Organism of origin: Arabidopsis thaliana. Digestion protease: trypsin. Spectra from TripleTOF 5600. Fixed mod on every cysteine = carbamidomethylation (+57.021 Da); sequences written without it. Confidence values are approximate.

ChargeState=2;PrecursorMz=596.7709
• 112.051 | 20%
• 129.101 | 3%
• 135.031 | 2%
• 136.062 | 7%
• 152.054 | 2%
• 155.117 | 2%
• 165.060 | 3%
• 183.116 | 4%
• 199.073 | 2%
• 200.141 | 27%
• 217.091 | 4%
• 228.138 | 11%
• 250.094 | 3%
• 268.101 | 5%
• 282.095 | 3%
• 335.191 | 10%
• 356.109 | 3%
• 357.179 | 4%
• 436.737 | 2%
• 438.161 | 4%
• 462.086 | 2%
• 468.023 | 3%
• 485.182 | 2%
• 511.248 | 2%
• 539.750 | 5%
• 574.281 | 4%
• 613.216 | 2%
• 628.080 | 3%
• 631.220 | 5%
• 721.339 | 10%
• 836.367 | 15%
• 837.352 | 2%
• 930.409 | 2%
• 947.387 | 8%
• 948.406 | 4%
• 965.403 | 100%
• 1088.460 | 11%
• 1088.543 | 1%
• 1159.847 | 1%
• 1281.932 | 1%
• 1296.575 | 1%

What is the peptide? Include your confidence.
  NIEDEQETSK (prob. 0.99)

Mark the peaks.
y1-18 at 129.101 | a2 at 200.141 | b2 at 228.138 | y3 at 335.191 | b3 at 357.179 | y9(2+) at 539.750 | y5-18 at 574.281 | y6 at 721.339 | y7 at 836.367 | y8-18 at 947.387 | y8 at 965.403

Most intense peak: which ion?
m/z 965.403 is due to y8, that is, the last 8 residues (EDEQETSK), charge 1+.

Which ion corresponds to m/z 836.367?
You are looking at y7 at m/z 836.367, which corresponds to the last 7 residues (DEQETSK), charge 1+.

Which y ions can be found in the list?
y3, y6, y7, y8 and y9.

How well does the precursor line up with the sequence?
The expected m/z is 596.7700, making the error +1.4 ppm.